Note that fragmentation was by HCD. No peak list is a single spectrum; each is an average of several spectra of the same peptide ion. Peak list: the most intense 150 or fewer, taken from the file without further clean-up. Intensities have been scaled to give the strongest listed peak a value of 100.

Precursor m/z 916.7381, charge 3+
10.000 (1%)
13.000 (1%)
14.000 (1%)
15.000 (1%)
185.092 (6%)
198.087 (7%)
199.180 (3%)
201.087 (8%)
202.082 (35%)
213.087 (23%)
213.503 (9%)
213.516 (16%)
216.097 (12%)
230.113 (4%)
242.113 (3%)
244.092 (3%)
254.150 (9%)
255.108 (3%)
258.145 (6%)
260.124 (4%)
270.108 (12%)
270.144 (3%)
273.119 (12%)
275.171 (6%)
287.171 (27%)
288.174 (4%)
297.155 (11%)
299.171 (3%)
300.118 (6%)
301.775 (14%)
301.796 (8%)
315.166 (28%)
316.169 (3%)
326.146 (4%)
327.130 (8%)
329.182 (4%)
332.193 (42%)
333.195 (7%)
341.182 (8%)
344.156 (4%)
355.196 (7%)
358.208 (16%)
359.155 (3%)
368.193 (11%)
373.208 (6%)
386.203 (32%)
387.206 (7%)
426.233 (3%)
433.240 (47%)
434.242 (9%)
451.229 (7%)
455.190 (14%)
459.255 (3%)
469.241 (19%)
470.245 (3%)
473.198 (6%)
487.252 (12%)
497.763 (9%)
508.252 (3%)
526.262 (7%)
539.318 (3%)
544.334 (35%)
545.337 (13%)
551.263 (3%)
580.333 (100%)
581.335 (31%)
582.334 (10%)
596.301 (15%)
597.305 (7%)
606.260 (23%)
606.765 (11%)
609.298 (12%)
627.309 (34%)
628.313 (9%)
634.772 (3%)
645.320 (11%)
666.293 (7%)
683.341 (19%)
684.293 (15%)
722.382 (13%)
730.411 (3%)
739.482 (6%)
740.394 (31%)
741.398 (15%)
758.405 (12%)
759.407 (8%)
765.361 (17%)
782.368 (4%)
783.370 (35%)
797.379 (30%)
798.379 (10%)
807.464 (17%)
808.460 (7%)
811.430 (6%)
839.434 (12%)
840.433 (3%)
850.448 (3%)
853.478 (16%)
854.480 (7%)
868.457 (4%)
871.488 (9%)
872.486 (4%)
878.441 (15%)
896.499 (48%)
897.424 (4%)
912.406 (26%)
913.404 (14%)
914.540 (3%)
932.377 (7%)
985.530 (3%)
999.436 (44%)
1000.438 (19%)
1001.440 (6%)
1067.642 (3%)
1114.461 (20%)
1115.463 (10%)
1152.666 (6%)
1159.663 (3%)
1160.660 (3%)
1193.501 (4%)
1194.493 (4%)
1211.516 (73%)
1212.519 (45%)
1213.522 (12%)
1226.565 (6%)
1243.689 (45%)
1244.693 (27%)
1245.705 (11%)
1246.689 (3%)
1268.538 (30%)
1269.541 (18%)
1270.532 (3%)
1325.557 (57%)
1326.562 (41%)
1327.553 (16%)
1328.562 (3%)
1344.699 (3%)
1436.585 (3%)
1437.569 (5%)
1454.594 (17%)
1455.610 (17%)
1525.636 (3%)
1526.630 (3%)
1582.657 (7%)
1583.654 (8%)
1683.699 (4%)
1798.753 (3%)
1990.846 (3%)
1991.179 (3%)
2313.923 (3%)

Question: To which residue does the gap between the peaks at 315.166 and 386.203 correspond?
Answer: With a residue mass of 71.037, alanine (A) matches the gap of 71.037.

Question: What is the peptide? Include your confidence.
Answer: SGGLATGTIINT(+79.97)GAEGGPDSDNSYTGQK - 99%

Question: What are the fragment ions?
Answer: 275.171 [y2]; 332.193 [y3]; 433.240 [y4]; 596.301 [y5]; 683.341 [y6]; 797.379 [y7]; 912.406 [y8]; 999.436 [y9]; 1114.461 [y10]; 1211.516 [y11]; 606.260 [y11^2]; 1268.538 [y12]; 634.772 [y12^2]; 1325.557 [y13]; 1454.594 [y14]; 1525.636 [y15]; 1582.657 [y16]; 202.082 [b3]; 315.166 [b4]; 386.203 [b5]; 487.252 [b6]; 645.320 [b8]; 758.405 [b9]; 871.488 [b10]; 985.530 [b11]; 258.145 [y2-NH3]; 1193.501 [y11-H2O]; 1194.493 [y11-NH3]; 1436.585 [y14-H2O]; 1437.569 [y14-NH3]; 297.155 [b4-H2O]; 368.193 [b5-H2O]; 469.241 [b6-H2O]; 526.262 [b7-H2O]; 627.309 [b8-H2O]; 740.394 [b9-H2O]; 853.478 [b10-H2O]; 287.171 [a4]; 358.208 [a5]; 459.255 [a6]; 730.411 [a9]; 185.092 [int. PD-CO]; 201.087 [int. AE]; 213.087 [int. PD]; 230.113 [int. ATG]; 242.113 [int. TGT-H2O]; 244.092 [int. EGG]; 260.124 [int. TGT]; 270.108 [int. GPD]; 299.171 [int. GGLA]; 300.118 [int. PDS]; 327.130 [int. GGPD]; 373.208 [int. TGTI]; 288.174 [a4 iso1]; 316.169 [b4 iso1]; 333.195 [y3 iso1]; 387.206 [b5 iso1]; 434.242 [y4 iso1]; 470.245 [b6-H2O iso1]; 597.305 [y5 iso1]; 606.765 [y11^2 iso1]; 628.313 [b8-H2O iso1]; 741.398 [b9-H2O iso1]; 759.407 [b9 iso1]; 798.379 [y7 iso1]; 854.480 [b10-H2O iso1]; 872.486 [b10 iso1]; 913.404 [y8 iso1]; 1000.438 [y9 iso1]; 1001.440 [y9 iso2]; 1115.463 [y10 iso1]; 1212.519 [y11 iso1]; 1213.522 [y11 iso2]; 1269.541 [y12 iso1]; 1270.532 [y12 iso2]; 1326.562 [y13 iso1]; 1327.553 [y13 iso2]; 1328.562 [y13 iso3]; 1455.610 [y14 iso1]; 1526.630 [y15 iso1]; 1583.654 [y16 iso1]

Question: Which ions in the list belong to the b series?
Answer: b3, b4, b5, b6, b8, b9, b10 and b11.